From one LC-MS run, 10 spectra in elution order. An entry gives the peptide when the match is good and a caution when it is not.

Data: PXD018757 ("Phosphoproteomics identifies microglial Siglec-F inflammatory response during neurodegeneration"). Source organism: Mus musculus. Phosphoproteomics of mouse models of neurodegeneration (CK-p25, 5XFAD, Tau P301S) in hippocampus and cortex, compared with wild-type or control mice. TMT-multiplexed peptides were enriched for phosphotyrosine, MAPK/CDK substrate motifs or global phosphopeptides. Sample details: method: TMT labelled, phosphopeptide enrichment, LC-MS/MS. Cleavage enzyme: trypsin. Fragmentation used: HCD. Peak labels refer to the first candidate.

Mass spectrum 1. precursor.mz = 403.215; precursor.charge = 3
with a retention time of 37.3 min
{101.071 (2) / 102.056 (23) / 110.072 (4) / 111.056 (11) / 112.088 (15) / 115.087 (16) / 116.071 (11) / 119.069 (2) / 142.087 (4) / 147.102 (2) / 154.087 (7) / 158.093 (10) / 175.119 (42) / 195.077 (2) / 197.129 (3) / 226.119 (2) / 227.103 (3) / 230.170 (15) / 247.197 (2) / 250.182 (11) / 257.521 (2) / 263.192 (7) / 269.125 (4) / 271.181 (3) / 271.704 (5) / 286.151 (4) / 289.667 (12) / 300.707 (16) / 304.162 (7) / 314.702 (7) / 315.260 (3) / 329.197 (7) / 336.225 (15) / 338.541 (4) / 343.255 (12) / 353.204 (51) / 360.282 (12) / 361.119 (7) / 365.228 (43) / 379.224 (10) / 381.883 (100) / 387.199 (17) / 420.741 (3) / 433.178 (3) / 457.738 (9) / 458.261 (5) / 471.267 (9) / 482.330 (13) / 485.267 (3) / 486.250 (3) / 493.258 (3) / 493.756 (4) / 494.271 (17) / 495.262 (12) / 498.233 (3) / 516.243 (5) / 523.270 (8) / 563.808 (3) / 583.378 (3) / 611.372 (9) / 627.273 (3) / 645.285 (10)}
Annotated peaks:
- y1, 175.119
- y2, 304.162
- b1, 343.255
- b2²⁺, 250.182
- b3²⁺, 314.702
- b4²⁺, 379.224
- y1-NH3, 158.093
- y2-H2O, 286.151
- y3-CH4SO, 387.199
- y4-CH4SO, 516.243
- y5-CH4SO, 645.285
- b2-NH3, 482.330
- b3-NH3, 611.372
- a1, 315.260
- p-CH4SO³⁺, 381.883
- immonium E, 102.056
- immonium R-NH3, 112.088
- whole tag, 230.170
Ranked matches: {"(+229.16)-LREEM(+15.99)ER": "85%", "other": "15%"}
Measured neutral mass: 1206.623 Da

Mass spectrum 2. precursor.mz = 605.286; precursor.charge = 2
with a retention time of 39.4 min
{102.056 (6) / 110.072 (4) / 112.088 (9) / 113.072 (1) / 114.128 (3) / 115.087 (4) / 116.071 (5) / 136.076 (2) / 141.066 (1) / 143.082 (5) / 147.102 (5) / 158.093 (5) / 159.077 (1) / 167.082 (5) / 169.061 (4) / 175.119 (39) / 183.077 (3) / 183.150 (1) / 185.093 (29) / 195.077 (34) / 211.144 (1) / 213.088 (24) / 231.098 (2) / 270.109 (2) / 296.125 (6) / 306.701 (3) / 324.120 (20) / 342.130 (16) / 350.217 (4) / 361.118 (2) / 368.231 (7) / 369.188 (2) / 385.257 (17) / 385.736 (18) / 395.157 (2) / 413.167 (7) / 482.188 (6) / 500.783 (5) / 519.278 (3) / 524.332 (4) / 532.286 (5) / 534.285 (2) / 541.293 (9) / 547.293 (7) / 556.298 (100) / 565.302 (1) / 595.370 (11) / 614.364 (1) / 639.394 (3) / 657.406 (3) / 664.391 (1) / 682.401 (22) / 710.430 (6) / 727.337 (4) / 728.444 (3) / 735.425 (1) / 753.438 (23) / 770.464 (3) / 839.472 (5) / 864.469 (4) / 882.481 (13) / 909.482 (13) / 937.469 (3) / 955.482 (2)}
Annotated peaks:
- y1, 175.119
- y3, 385.257
- y5²⁺, 306.701
- y6²⁺, 350.217
- y7, 770.464
- y7²⁺, 385.736
- y9²⁺, 500.783
- y1-NH3, 158.093
- y3-NH3, 368.231
- y4-NH3, 524.332
- y5-NH3, 595.370
- y6-NH3, 682.401
- y7-NH3, 753.438
- y8-NH3, 882.481
- b2-H3PO4, 213.088
- b3-H3PO4, 342.130
- b7-H3PO4, 727.337
- b9-H3PO4, 937.469
- p-H3PO4²⁺, 556.298
- int. AS-H2O, 141.066
- int. AS, 159.077
- int. PL-CO, 183.150
- int. PL, 211.144
- int. TE, 231.098
- immonium E, 102.056
- immonium R-NH3, 112.088
Ranked matches: {"(+42.01)-S(+79.97)TEASARPLR": "85%", "(+42.01)-ST(+79.97)EASARPLR": "10%"}
Measured neutral mass: 1208.557 Da

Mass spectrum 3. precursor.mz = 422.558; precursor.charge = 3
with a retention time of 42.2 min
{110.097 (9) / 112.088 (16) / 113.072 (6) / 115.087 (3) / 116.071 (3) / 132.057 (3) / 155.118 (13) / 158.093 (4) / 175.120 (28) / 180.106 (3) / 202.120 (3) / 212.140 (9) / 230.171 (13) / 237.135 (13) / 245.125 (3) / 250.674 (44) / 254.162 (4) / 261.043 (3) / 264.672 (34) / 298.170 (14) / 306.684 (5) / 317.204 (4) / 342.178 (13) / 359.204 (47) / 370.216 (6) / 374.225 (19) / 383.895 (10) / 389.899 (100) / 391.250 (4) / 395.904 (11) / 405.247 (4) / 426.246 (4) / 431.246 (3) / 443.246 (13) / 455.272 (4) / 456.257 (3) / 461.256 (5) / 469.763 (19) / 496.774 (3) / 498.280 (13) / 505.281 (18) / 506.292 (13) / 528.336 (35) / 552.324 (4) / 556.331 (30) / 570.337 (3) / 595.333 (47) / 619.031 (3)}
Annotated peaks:
- y1, 175.120
- y3, 359.204
- y3²⁺, 180.106
- y5²⁺, 306.684
- b1, 317.204
- b2, 374.225
- y1-NH3, 158.093
- y2-NH3, 245.125
- y3-NH3, 342.178
- y4-NH3, 498.280
- y5-NH3, 595.333
- y5-NH3²⁺, 298.170
- y8-H3PO4²⁺, 426.246
- b3-H3PO4, 443.246
- b4-H3PO4, 556.331
- b6-H3PO4²⁺, 405.247
- p-H3PO4³⁺, 389.899
- int. PR, 254.162
- immonium R-NH3, 112.088
- whole tag, 230.171
Ranked matches: {"(+229.16)-SGS(+79.97)LPRPSR": "85%", "other": "15%"}
Measured neutral mass: 1264.652 Da

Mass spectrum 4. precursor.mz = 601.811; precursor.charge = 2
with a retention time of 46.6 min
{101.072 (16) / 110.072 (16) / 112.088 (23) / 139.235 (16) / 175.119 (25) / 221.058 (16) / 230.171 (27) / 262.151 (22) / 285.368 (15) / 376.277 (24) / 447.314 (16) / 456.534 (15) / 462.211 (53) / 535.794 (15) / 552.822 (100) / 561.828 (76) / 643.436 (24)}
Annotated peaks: no ion series assigned
Ranked matches: none found
Measured neutral mass: 1201.607 Da

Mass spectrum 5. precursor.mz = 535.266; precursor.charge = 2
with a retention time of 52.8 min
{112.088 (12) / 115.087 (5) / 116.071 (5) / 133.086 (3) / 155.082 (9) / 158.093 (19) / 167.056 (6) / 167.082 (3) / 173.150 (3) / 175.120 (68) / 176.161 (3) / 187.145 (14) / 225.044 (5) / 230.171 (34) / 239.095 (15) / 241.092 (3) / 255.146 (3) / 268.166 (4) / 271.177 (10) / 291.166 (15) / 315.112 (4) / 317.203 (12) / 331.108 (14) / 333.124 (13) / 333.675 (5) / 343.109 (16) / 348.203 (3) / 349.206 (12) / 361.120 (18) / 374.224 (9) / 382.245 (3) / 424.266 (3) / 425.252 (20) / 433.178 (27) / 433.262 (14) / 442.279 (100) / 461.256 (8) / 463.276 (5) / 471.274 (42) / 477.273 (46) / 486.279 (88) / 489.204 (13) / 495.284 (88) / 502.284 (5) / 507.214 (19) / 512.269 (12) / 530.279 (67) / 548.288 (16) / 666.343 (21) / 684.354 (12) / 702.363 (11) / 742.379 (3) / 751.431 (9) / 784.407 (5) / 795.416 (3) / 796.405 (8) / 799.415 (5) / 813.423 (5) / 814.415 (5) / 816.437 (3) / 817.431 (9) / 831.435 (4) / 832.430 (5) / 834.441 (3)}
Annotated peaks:
- y1, 175.120
- y4, 442.279
- b1, 317.203
- b2, 374.224
- b3, 461.256
- y1-NH3, 158.093
- y2-NH3, 271.177
- y4-H2O, 424.266
- y4-NH3, 425.252
- b4-H3PO4, 530.279
- b6-H3PO4, 684.354
- a3, 433.262
- p-H3PO4²⁺, 486.279
- int. PG, 155.082
- int. PGL, 268.166
- immonium R-NH3, 112.088
- whole tag, 230.171
Ranked matches: {"(+229.16)-SGSS(+79.97)PGLR": "85%", "other": "15%"}
Measured neutral mass: 1068.517 Da

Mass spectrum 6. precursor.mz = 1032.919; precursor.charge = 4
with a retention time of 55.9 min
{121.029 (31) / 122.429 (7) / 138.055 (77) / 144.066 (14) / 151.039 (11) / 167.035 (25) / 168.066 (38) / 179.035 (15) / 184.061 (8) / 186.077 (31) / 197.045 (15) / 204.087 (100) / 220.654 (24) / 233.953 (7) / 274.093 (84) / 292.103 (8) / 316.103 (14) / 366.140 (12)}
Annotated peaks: no ion series assigned
Ranked matches: no peptide assigned
Measured neutral mass: 4127.647 Da

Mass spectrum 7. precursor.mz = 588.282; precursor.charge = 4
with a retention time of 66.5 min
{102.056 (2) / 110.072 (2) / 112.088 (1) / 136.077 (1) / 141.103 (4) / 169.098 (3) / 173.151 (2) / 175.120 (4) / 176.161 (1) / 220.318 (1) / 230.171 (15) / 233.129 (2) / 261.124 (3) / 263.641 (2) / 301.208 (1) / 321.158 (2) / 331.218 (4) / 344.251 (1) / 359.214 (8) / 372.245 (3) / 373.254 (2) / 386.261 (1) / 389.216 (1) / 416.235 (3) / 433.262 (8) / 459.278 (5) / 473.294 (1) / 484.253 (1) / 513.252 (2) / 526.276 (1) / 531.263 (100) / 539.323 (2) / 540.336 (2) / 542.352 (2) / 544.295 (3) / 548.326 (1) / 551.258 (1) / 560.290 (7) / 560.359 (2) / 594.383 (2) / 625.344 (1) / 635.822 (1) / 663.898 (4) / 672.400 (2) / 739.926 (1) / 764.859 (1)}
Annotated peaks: no ion series assigned
Ranked matches: none found
Measured neutral mass: 2349.099 Da

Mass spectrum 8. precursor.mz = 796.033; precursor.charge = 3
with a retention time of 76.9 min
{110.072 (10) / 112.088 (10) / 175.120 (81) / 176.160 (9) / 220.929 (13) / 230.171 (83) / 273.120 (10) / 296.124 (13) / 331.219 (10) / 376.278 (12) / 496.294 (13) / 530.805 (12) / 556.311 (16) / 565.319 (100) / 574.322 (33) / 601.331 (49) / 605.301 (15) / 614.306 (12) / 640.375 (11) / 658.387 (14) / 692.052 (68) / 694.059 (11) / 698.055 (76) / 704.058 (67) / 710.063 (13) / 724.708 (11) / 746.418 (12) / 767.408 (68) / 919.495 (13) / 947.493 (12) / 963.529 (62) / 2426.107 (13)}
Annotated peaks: no ion series assigned
Ranked matches: not identified
Measured neutral mass: 2385.077 Da

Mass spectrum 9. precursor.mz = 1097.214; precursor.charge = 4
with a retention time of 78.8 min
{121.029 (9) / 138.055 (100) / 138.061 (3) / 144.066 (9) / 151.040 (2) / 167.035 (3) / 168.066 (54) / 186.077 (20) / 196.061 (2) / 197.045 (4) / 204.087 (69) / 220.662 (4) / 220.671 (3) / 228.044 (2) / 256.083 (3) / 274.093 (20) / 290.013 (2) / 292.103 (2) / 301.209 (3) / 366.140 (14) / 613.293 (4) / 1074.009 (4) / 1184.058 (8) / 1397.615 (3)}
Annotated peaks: no ion series assigned
Ranked matches: no peptide assigned
Measured neutral mass: 4384.827 Da

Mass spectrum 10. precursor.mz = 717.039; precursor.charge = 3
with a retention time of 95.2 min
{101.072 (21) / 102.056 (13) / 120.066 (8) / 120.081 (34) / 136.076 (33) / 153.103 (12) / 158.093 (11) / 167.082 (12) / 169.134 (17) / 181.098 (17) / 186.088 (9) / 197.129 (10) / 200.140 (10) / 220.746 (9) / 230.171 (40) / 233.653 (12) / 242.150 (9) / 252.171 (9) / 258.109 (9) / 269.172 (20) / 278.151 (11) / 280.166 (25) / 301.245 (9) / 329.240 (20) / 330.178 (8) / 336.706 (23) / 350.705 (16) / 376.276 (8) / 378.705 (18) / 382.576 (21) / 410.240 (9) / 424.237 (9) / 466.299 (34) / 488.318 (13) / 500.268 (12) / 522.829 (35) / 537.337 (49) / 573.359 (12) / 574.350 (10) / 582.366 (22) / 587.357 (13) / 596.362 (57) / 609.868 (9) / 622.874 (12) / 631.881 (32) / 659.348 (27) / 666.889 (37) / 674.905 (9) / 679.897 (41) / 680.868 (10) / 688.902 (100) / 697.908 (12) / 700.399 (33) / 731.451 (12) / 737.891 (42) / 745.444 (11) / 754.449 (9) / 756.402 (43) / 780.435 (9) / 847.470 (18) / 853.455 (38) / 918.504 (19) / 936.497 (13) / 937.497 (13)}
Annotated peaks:
- y7, 659.348
- y7²⁺, 330.178
- y8, 756.402
- y8²⁺, 378.705
- y9, 853.455
- b1, 329.240
- b2, 466.299
- b2²⁺, 233.653
- b3, 537.337
- b3²⁺, 269.172
- b4, 700.399
- b4²⁺, 350.705
- b5, 847.470
- b5²⁺, 424.237
- b6, 918.504
- y1-NH3, 158.093
- y10-H3PO4, 936.497
- a1, 301.245
- immonium F, 120.081
- immonium Y, 136.076
- whole tag, 230.171
- y10-H3PO4 isotope, 937.497
Ranked matches: {"(+229.16)-VHAYFAPVT(+79.97)PPPSVGGSR picked at isotope +1": "90%"}
Measured neutral mass: 2148.095 Da (M+1 peak)